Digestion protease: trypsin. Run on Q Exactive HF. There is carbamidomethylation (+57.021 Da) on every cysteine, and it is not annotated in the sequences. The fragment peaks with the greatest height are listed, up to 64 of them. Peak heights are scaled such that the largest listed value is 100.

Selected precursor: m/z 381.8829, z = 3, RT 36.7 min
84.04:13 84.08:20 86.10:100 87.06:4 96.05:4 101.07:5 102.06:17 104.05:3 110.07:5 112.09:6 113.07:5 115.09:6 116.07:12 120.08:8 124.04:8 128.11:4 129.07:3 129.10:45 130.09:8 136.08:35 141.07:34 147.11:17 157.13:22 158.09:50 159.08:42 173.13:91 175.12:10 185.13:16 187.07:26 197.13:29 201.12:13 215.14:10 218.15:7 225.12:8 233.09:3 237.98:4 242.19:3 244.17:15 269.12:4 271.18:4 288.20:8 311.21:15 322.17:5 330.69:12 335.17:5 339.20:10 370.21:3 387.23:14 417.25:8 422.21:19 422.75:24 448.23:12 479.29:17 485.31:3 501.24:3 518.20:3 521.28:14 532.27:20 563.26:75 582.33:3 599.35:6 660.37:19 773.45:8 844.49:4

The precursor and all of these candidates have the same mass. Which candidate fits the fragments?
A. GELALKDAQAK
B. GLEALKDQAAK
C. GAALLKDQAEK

A, which is GELALKDAQAK. A count of matched b and y ions gives 12 for A, 10 for B and 2 for C.

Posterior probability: 99%
Assignments:
84.04 immonium E-H2O
84.08 immonium K-NH3
86.10 immonium L/I
101.07 immonium Q
102.06 immonium E
129.10 y1-H2O
130.09 y1-NH3
147.11 y1
159.08 a2
187.07 b2
201.12 y2-NH3
218.15 y2
322.17 y6-NH3^2
330.69 y6^2
387.23 y7^2
417.25 y4
422.75 y8^2
479.29 y9^2
532.27 y5
660.37 y6
773.45 y7
844.49 y8